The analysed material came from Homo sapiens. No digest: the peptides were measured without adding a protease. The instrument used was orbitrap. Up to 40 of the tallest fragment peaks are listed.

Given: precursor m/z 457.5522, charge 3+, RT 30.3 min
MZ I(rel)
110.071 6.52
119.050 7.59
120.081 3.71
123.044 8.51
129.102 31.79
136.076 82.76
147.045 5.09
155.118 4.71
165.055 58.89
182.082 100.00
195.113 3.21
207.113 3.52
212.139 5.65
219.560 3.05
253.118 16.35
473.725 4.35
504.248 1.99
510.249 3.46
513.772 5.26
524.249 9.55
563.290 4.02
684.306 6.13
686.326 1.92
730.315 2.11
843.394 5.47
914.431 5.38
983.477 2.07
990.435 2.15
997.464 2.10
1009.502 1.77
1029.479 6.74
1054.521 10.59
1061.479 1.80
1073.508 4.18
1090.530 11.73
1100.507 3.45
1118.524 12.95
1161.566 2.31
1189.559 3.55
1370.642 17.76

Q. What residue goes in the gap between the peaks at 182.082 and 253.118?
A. Gap: 71.036 | Match: alanine (A) | Residue mass: 71.037

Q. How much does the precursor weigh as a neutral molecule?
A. Multiplying (m/z − 1.00728) by 3 gives a neutral mass of 1369.635 Da.

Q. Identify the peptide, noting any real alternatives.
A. KM[+15.9949]LDDRGNTAAY
Conf.: high

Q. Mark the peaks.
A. 136.076 = immonium Y, 182.082 = y1, 195.113 = b3^2, 212.139 = b2-CH4SO, 253.118 = y2, 473.725 = b8^2, 504.248 = b4, 524.249 = b9^2, 1029.479 = b9-H2O, 1054.521 = b10-CH4SO, 1090.530 = a10, 1100.507 = b10-H2O, 1118.524 = b10, 1161.566 = a11, 1189.559 = b11, 1370.642 = prec

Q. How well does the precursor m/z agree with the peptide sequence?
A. The deviation from the calculated m/z of 457.5505 is +3.8 ppm.

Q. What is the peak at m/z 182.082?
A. At m/z 182.082 the ion is y1, which denotes the last residue (Y), charge 1+.

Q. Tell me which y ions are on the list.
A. y1 and y2.

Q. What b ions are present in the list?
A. b3, b4, b8, b9, b10 and b11.